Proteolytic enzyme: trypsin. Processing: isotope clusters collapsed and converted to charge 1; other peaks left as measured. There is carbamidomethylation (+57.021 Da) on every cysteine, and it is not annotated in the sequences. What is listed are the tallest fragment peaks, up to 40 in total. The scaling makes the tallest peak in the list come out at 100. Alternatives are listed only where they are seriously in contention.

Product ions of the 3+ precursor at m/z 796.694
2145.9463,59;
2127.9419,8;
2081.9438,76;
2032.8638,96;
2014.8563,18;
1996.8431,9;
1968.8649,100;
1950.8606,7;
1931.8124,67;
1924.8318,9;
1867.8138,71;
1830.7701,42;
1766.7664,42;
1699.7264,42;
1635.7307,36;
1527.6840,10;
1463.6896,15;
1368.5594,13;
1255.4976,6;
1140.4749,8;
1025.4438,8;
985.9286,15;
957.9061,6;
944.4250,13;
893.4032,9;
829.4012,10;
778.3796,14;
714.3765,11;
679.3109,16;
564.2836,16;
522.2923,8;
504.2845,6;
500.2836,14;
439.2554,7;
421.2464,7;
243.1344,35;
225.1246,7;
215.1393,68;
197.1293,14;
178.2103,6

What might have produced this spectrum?
ELLTTMGDRFTDDDVDEM[+15.9949]LR - 99%

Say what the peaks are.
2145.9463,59 [y(18)];
2127.9419,8 [y(18)-H2O];
2081.9438,76 [y(18)-CH4SO];
2032.8638,96 [y(17)];
2014.8563,18 [y(17)-H2O];
1996.8431,9 [?];
1968.8649,100 [y(17)-CH4SO];
1950.8606,7 [?];
1931.8124,67 [y(16)];
1924.8318,9 [?];
1867.8138,71 [y(16)-CH4SO];
1830.7701,42 [y(15)];
1766.7664,42 [y(15)-CH4SO];
1699.7264,42 [y(14)];
1635.7307,36 [y(14)-CH4SO];
1527.6840,10 [y(12)];
1463.6896,15 [y(12)-CH4SO];
1368.5594,13 [?];
1255.4976,6 [?];
1140.4749,8 [?];
1025.4438,8 [?];
985.9286,15 [?];
957.9061,6 [y(16)-NH3²⁺];
944.4250,13 [?];
893.4032,9 [y(7)];
829.4012,10 [y(7)-CH4SO];
778.3796,14 [y(6)];
714.3765,11 [y(6)-CH4SO];
679.3109,16 [y(5)];
564.2836,16 [y(4)];
522.2923,8 [?];
504.2845,6 [?];
500.2836,14 [y(4)-CH4SO];
439.2554,7 [b(4)-H2O];
421.2464,7 [?];
243.1344,35 [b(2)];
225.1246,7 [b(2)-H2O];
215.1393,68 [a(2)];
197.1293,14 [?];
178.2103,6 [?]

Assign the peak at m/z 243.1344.
The signal at m/z 243.1344 corresponds to b(2), namely the first 2 residues (EL), charge 1+.

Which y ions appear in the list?
y4, y5, y6, y7, y12, y14, y15, y16, y17 and y18.

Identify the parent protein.
Myosin regulatory light chain sqh (LOC118274584, A0A2H1W6X1, Spodoptera frugiperda), residues 127 to 146.

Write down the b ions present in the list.
b2.